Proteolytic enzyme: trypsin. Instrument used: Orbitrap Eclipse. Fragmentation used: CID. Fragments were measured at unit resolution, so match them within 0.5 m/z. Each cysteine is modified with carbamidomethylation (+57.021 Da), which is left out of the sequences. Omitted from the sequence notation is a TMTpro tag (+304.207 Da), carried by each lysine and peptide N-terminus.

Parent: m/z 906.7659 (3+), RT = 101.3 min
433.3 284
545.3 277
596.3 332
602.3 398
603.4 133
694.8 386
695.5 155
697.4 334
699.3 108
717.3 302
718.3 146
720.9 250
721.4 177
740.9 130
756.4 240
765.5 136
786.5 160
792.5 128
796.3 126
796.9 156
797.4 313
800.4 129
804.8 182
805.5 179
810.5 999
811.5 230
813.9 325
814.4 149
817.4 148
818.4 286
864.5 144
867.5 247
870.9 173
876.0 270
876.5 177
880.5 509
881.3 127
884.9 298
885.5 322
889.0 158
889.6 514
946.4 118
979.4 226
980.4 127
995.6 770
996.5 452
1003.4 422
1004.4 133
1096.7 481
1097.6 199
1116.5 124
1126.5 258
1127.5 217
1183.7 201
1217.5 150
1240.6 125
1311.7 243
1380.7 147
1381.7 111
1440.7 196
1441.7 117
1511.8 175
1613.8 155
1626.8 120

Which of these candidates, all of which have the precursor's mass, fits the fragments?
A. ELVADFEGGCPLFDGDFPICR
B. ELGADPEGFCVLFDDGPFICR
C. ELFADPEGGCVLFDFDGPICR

Answer: C
Number of matched b and y ions: 6 for A, 4 for B and 11 for C.

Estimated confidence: high, 99%
Peaks accounted for: 880.5 b5, 602.3 y5, 717.3 y6, 545.3 y4, 1126.5 y9, 979.4 y8, 1127.5 y9 13C, 1183.7 b19-H2O 2+, 796.9 b12 2+, 1380.7 b10, 718.3 y6 13C, 864.5 y7, 765.5 b4, 603.4 y5 13C, 881.3 b5 13C, 980.4 y8 13C, 1381.7 b10 13C